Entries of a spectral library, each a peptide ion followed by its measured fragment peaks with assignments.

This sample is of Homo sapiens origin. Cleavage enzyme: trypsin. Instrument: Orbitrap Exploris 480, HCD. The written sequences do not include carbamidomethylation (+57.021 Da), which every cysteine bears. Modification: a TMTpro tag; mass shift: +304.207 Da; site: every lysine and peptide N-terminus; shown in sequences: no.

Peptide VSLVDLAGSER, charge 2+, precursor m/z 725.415
1295.707=100
632.336=99 = y6
1294.705=97
1293.700=46
175.119=45 = y1
818.494=30 = b5
1292.698=23
404.282=20 = b1
1277.685=20
230.170=19
1046.547=18 = y10
305.214=18 = cleaved tag
604.399=14 = b3
376.288=14 = a1
1276.688=13
491.314=11 = b2
451.319=10
1275.680=9
519.252=8 = y5
158.092=7 = y1-NH3
1220.658=7
110.071=7
747.363=7 = y7
448.214=7 = y4
431.188=6 = y4-NH3
415.219=6 = internal SLVD
703.467=6 = b4
201.123=6 = internal SL
418.298=6
1323.702=5
112.087=5 = immonium R-NH3
287.135=5 = y2-NH3
136.076=5
730.337=4 = y7-NH3
116.071=4
959.514=4 = y9
931.578=4 = b6
269.124=4
304.161=4 = y2
846.430=4 = y8
143.969=4
143.858=4
374.167=3 = y3-NH3
615.306=3 = y6-NH3
391.193=3 = y3
217.082=3 = internal SE
173.149=3
576.403=3 = a3
388.287=3
502.226=3 = y5-NH3
1322.702=3
1203.638=3
328.187=3 = internal LVD
120.081=3
663.374=3
1145.616=3
614.326=3 = y6-H2O
1274.678=3
173.128=3 = internal SL-CO
1202.636=3
581.362=2
1321.699=2
115.086=2
215.102=2 = internal VD
Estimated confidence: 99%

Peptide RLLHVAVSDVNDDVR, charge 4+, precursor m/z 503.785
274.187=100 = y2
412.775=94 = b4²⁺
497.827=69 = b6²⁺
230.113=58
120.081=46
648.391=46 = b9²⁺
462.309=43 = b5²⁺
175.119=35 = y1
618.284=35 = y5
629.311=28
468.277=25
110.071=25 = immonium H
398.777=24
448.311=22
628.307=20
451.320=18
1140.657=17
389.214=15 = y3
748.384=15
305.214=14 = cleaved tag
213.087=14
547.362=12 = b7²⁺
404.283=11
230.170=10
187.108=10 = internal VS
601.257=10 = y5-NH3
537.298=9
776.378=9
600.313=8
404.261=8 = b4-NH3²⁺
299.061=8
158.092=8 = y1-NH3
257.161=8 = y2-NH3
483.830=7
116.016=7
418.298=7
629.253=7
639.386=7 = b9-H2O²⁺
485.304=7
533.365=7
434.257=7
717.352=7 = y6
461.815=6
308.542=6 = b5³⁺
824.541=6 = b4
275.519=6 = b4³⁺
136.076=6
1139.654=6
143.118=6
581.872=5 = b8-H2O²⁺
670.460=5 = b3-NH3
230.077=5 = internal ND
440.281=5
919.412=5 = y8
266.187=5
344.245=5 = b3²⁺
747.382=5
412.273=5
345.104=5 = internal NDD
489.314=4 = b6-NH3²⁺
590.878=4 = b8²⁺
332.221=4 = b6³⁺
116.071=4
142.097=4
Estimated confidence: 99%